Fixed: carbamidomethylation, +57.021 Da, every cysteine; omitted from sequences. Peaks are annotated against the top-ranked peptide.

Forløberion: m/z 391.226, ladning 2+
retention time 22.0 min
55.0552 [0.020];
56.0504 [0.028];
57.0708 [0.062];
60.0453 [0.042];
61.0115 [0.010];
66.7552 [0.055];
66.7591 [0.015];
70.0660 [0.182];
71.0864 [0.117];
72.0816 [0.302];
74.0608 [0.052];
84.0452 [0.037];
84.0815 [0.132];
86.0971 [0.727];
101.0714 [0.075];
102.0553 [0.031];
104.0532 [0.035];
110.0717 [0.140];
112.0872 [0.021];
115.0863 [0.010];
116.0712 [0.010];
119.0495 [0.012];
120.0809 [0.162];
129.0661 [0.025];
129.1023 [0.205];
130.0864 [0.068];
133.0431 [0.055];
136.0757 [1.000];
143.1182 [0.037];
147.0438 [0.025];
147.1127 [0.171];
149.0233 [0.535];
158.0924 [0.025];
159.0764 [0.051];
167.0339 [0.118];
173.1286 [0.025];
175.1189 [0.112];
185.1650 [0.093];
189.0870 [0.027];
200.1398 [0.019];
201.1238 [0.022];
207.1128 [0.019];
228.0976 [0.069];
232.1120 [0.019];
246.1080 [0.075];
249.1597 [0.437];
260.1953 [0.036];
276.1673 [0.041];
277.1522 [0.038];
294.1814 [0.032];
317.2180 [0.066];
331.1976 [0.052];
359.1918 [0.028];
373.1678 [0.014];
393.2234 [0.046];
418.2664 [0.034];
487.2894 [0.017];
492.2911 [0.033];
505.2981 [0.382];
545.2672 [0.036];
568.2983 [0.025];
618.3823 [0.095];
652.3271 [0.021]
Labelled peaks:
60.0453,imm. S
74.0608,imm. T
84.0815,imm. K-NH3
86.0971,imm. L/I
129.1023,y1-H2O+
130.0864,y1-NH3+
136.0757,imm. Y
147.1127,y1+
159.0764,internal-TG
189.0870,internal-ST
201.1238,y4-NH3++
228.0976,internal-STG-H2O
246.1080,internal-STG
249.1597,a2+
260.1953,y2+
277.1522,b2+
317.2180,y3+
359.1918,internal-ISTG
418.2664,y4+
487.2894,y5-H2O+
505.2981,y5+
618.3823,y6+
Candidate sequences:
- YISTGLK - confident
Modifications: none
Formula: C36H60N8O11
Theoretical neutral mass: 780.4382 Da
Bond coverage: 6 of 6
Protein match: Diaminopimelate decarboxylase (lysA, Q1CZV7)
Measured neutral mass: 780.437 Da

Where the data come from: Species of origin: Myxococcus xanthus DK 1622. Conditions of this sample: strain: DK1622 derivative. The protease used was trypsin. The spectra were recorded on Q Exactive.